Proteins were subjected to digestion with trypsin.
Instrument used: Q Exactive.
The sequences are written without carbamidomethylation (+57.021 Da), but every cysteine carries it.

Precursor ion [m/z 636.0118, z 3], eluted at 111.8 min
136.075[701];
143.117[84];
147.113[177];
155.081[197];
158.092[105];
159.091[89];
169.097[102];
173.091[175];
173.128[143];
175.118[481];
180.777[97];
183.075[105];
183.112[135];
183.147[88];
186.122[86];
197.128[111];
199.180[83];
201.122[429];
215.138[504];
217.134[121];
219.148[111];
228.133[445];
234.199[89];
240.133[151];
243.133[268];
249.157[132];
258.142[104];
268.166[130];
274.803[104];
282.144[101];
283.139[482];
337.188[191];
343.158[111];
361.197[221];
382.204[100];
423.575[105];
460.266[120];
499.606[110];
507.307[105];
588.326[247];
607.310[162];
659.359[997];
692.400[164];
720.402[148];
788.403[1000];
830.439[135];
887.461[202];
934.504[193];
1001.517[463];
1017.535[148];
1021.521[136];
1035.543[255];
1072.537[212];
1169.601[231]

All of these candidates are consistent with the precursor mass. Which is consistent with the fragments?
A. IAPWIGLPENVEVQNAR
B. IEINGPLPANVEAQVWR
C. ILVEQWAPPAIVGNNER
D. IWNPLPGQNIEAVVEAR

B, IEINGPLPANVEAQVWR. Matches among the b and y ions: 1 for A, 10 for B, 1 for C and 1 for D.

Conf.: 0.99
Ions assigned: y6 at 788.403, y5 at 659.359, a2 at 215.138, int PAN at 283.139, y1 at 175.118, y8 at 1001.517, int IN at 228.133, b2 at 243.133, y4 at 588.326, y10 at 1169.601, y2 at 361.197, y7 at 887.461, int GP at 155.081, b6-NH3 at 607.310, int GPL at 268.166, y3 at 460.266, int NVE at 343.158, y1-NH3 at 158.092, int PA at 169.097, int INGP at 382.204, imm. W at 159.091